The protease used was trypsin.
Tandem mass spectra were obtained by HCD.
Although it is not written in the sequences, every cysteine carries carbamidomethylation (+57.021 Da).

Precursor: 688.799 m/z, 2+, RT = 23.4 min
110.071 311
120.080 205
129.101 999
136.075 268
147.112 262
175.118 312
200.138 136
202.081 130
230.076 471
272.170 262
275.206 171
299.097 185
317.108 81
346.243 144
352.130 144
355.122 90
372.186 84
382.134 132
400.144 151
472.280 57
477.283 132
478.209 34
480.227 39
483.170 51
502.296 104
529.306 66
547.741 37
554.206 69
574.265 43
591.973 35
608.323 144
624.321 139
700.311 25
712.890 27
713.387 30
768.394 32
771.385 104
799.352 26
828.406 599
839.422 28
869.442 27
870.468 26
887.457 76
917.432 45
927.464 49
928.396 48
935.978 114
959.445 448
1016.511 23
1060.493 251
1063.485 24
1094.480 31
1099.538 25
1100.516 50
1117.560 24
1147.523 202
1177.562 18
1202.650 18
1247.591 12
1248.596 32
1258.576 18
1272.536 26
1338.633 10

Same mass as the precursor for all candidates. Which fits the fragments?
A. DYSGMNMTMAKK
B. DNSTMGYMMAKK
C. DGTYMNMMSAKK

It is B, DNSTMGYMMAKK. The number of matched b and y ions is 4 for A, 14 for B and 3 for C.

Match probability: 99%
Peak annotations: y1-18 at 129.101, Imm-Y at 136.075, y1 at 147.112, internal-AK at 200.138, a2 at 202.081, b2 at 230.076, y2 at 275.206, b3-18 at 299.097, b3 at 317.108, y3 at 346.243, internal-MGY at 352.130, b4-18 at 400.144, y4 at 477.283, y8^2 at 480.227, internal-MGYM at 483.170, y10^2 at 574.265, y5 at 608.323, y6 at 771.385, y7 at 828.406, y8 at 959.445, y9 at 1060.493, y10 at 1147.523